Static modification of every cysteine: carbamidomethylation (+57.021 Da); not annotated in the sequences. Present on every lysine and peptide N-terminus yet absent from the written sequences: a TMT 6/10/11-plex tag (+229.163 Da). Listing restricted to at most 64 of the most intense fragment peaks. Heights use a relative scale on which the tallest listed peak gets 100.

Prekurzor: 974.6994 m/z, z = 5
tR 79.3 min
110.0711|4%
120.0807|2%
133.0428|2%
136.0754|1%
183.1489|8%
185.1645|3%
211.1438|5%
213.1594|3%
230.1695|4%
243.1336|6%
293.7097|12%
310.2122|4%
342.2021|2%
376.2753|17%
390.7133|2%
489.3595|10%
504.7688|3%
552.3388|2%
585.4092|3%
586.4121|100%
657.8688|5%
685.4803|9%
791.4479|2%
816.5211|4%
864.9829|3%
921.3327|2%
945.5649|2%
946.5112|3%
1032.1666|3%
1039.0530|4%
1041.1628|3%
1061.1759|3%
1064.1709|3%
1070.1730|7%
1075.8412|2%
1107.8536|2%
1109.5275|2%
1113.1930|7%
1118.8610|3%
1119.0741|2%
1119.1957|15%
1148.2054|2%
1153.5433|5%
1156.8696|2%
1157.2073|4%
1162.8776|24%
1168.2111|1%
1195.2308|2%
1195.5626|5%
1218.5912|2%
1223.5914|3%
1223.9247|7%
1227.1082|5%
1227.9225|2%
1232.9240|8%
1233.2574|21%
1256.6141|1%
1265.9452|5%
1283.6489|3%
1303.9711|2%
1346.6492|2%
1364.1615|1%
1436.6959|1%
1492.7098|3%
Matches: {"LNQATVTSNRPGLFYGQCSEICGSNHSFM[Oxidation]PIVLEMVPLK": 0.98}
Elemental formula: C208[13C]8H344N54[15N]2O63S4
Monoisotopic mass: 4868.4528 Da
Intensity explained: 66%
Bonds covered: 19 of 38
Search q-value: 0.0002
Order not fixed by the main ion series: L1-R10, P11-L13, G16-Q17, S19-E20, C22-N25, P30-L33
Explained peaks:
- y3, 586.4121
- y1, 376.2753
- b28+++, 1119.1957
- y3++, 293.7097
- y2, 489.3595
- y4, 685.4803
- internal-PI-CO, 183.1489
- b27+++, 1070.1730
- internal-EI, 243.1336
- internal-PI, 211.1438
- b10++, 657.8688
- b20++, 1227.1082
- imm H, 110.0711
- cleaved tag, 230.1695
- b17++, 1039.0530
- internal-PIV, 310.2122
- y5, 816.5211
- b14++, 864.9829
- b25++, 1492.7098
- b15++, 946.5112
- internal-IV-CO, 185.1645
- b26+++, 1041.1628
- b21++, 1283.6489
- internal-IV, 213.1594
- b13++, 791.4479
- b18++, 1119.0741
- y6, 945.5649
- imm F, 120.0807
- b20-NH3++, 1218.5912
- internal-PIVLE, 552.3388
- internal-VLE, 342.2021
- imm C(cam), 133.0428
- b29+++, 1168.2111
- imm Y, 136.0754

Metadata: The sample originates from Mus musculus. Sample conditions: strain: C57BL/6N; sex: male and female mixed in TMT set. Enzymatic digestion was performed using trypsin. These are HCD spectra acquired on Orbitrap Exploris 240.